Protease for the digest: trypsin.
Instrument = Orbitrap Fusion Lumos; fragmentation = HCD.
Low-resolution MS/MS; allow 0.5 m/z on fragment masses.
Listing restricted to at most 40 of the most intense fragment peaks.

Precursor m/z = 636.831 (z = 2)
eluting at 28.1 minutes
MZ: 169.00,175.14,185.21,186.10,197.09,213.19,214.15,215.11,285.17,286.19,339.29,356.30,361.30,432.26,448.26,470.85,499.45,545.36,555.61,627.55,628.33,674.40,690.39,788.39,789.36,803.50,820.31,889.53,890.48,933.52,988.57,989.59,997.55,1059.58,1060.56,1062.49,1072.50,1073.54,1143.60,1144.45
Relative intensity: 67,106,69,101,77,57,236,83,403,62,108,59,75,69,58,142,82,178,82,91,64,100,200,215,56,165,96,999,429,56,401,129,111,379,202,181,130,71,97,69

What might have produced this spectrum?
- VNAVTNELAGER: 99%

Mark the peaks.
175.14 -> y1 | 361.30 -> y3 | 432.26 -> y4 | 545.36 -> y5 | 674.40 -> y6 | 788.39 -> y7 | 889.53 -> y8 | 988.57 -> y9 | 1059.58 -> y10 | 214.15 -> b2 | 285.17 -> b3 | 197.09 -> b2-NH3 | 186.10 -> a2 | 356.30 -> a4 | 789.36 -> y7 M+1 | 890.48 -> y8 M+1 | 989.59 -> y9 M+1 | 1060.56 -> y10 M+1

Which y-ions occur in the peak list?
y1, y3, y4, y5, y6, y7, y8, y9 and y10.

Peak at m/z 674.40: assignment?
Identity of m/z 674.40: y6 - the last 6 residues (ELAGER), charge 1+.

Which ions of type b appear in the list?
b2 and b3.

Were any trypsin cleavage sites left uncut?
No missed cleavages.